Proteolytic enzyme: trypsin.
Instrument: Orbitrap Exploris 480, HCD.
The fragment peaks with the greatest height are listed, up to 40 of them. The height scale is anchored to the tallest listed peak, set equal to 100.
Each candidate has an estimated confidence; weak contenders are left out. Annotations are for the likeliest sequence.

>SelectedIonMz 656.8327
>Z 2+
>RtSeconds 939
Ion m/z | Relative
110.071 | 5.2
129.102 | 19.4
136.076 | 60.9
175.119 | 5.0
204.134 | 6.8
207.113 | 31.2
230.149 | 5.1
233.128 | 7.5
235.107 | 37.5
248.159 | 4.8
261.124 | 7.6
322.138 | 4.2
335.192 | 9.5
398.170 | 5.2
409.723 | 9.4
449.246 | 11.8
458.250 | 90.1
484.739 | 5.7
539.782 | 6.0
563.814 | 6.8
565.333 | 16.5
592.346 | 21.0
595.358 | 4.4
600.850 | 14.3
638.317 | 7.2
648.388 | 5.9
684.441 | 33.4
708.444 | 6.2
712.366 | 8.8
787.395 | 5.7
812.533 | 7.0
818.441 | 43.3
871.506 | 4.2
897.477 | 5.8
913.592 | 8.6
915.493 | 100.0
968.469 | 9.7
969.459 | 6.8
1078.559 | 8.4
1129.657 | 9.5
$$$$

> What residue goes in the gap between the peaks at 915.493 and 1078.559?
The separation is 163.066, consistent with tyrosine (Y) at residue mass 163.063.

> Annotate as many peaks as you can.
{"204.13": "y2", "592.35": "y5", "818.44": "y7", "409.72": "y7(2+)", "915.49": "y8", "458.25": "y8(2+)", "1078.56": "y9", "539.78": "y9(2+)", "235.11": "b2", "398.17": "b3", "129.10": "y1-H2O", "897.48": "y8-H2O", "449.25": "y8-H2O(2+)", "207.11": "a2", "233.13": "YP-CO internal", "261.12": "YP internal", "712.37": "PPEPYK internal", "136.08": "imm(Y)"}

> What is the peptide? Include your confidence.
AYYPPEPYKGK
Confidence: firm, 99%
Lower-ranked matches: none
Likely also present: LRPDLIYKGPMNHEKR, charge 3, m/z 656.36; its peaks: y1 175.12, b5 595.36, b6 708.44, b7 871.51, y8 968.47